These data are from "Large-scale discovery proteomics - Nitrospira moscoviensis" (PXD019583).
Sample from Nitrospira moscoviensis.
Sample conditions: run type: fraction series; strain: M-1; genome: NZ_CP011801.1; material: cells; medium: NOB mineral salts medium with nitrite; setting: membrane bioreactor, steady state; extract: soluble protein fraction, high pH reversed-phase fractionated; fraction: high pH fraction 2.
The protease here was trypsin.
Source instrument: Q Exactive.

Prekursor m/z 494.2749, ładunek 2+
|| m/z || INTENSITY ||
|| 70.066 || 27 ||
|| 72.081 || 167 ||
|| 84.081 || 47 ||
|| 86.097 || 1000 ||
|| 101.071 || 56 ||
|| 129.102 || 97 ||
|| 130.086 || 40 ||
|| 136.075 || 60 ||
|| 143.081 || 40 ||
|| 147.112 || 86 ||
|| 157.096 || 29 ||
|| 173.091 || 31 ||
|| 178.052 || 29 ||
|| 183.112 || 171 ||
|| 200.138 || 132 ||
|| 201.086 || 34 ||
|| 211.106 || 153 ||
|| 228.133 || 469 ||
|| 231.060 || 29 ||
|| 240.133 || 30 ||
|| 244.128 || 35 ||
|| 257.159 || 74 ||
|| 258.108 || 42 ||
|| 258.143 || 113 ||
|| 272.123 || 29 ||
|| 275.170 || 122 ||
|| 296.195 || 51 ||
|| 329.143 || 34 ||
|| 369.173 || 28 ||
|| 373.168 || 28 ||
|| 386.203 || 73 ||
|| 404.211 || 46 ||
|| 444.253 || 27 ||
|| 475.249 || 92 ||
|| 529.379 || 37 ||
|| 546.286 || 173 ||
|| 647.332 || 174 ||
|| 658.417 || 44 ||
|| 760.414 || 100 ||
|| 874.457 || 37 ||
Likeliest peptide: LNLTAAEQK
P(correct): 0.99
Also possible: none
Monoisotopic mass: 986.5397 Da
Precursor mass error: -4.5 ppm
Matched intensity: 82%
Cleavages seen: 8 of 8
From protein: Putative Response regulator with HD domain (NITMOv2_1447, A0A0K2GAG8)
Position in protein: 215-223
Organism: Nitrospira moscoviensis
Observed mass: 986.535 Da
Ions assigned: {"y1 +K": 147.11, "y2 +Q": 275.17, "y3 +E": 404.21, "y4 +A": 475.25, "y5 +A": 546.29, "y6 +T": 647.33, "y7 +L": 760.41, "y8 +N": 874.46, "b2 +LN": 228.13, "y1-H2O": 129.10, "y1-NH3": 130.09, "y2-H2O": 257.16, "y2-NH3": 258.14, "y3-H2O": 386.20, "b2-NH3": 211.11, "a2": 200.14, "internal-AA": 143.08, "internal-TA": 173.09, "internal-AE": 201.09, "internal-TAA": 244.13, "internal-EQ": 258.11, "internal-AAE": 272.12, "internal-AEQ": 329.14, "internal-TAAE": 373.17, "immonium K-NH3": 84.08, "immonium L/I": 86.10, "immonium Q": 101.07}